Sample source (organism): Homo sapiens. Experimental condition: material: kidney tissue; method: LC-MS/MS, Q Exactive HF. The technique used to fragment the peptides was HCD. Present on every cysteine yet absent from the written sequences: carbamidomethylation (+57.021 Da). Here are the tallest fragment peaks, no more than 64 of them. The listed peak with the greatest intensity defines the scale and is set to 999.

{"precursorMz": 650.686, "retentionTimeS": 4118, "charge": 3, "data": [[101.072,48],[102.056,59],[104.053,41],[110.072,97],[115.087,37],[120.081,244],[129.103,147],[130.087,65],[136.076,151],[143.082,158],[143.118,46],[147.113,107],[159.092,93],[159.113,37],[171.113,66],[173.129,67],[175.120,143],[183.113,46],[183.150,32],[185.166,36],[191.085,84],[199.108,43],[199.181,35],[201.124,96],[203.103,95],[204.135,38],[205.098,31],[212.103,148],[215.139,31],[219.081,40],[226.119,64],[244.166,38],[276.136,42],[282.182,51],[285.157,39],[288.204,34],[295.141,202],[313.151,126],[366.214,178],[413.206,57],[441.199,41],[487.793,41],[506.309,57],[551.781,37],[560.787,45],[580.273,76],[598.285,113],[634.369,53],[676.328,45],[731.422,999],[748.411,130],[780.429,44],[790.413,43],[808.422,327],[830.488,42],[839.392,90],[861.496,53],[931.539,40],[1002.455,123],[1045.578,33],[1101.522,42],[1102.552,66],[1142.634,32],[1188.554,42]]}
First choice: TPNPSTPLPNTVPQFIAR
Confidence: near certain, 99%
Formula: C88H140N24O26 | Theoretical neutral mass: 1949.0371 Da | Bonds covered: 11 of 17 | Protein: RNA-binding protein with multiple splicing (RBPMS, Q93062) | Location: 113-130 | Observed mass: 1949.036 Da
Explained peaks: y1 +R = 175.120; y4 +FIA = 506.309; y5 +Q = 634.369; y6 +P = 731.422; y6(2+) = 366.214; y7 +V = 830.488; y8 +T = 931.539; y9 +N = 1045.578; y10 +P = 1142.634; b2 +TP = 199.108; b3 +N = 313.151; b6 +PST = 598.285; b8 +PL = 808.422; b3-H2O = 295.141; b6-H2O = 580.273; b8-H2O = 790.413; b11-H2O = 1102.552; a2 = 171.113; a3 = 285.157; a8 = 780.429; TV-CO internal = 173.129; TV-H2O internal = 183.113; TV internal = 201.124; PN internal = 212.103; PQ internal = 226.119; QF internal = 276.136; immonium Q = 101.072; immonium F = 120.081